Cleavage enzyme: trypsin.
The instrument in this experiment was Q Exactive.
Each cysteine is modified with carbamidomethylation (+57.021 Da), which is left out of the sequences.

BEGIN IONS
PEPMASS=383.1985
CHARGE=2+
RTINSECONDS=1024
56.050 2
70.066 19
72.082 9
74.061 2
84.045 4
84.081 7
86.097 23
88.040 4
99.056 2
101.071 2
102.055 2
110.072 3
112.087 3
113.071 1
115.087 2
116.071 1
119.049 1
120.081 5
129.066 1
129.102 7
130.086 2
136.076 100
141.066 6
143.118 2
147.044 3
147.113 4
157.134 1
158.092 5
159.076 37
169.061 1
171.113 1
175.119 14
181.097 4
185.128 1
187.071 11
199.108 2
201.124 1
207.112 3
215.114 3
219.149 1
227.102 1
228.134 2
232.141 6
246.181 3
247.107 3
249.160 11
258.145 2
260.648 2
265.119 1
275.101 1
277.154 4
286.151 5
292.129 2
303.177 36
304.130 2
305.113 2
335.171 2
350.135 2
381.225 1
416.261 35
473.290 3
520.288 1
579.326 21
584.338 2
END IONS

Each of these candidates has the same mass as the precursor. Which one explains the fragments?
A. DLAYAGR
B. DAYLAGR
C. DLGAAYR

It's B: DAYLAGR.

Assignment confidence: 0.99
Fragment annotation:
86.097  imm. L/I
88.040  a(1)
101.071  internal AG-CO
112.087  imm. R-NH3
129.066  internal AG
136.076  imm. Y
157.134  internal LA-CO
158.092  y(1)-NH3
159.076  a(2)
169.061  b(2)-H2O
175.119  y(1)
185.128  internal LA
187.071  b(2)
215.114  y(2)-NH3
232.141  y(2)
249.160  internal YL-CO
277.154  internal YL
286.151  y(3)-NH3
303.177  y(3)
350.135  b(3)
416.261  y(4)
579.326  y(5)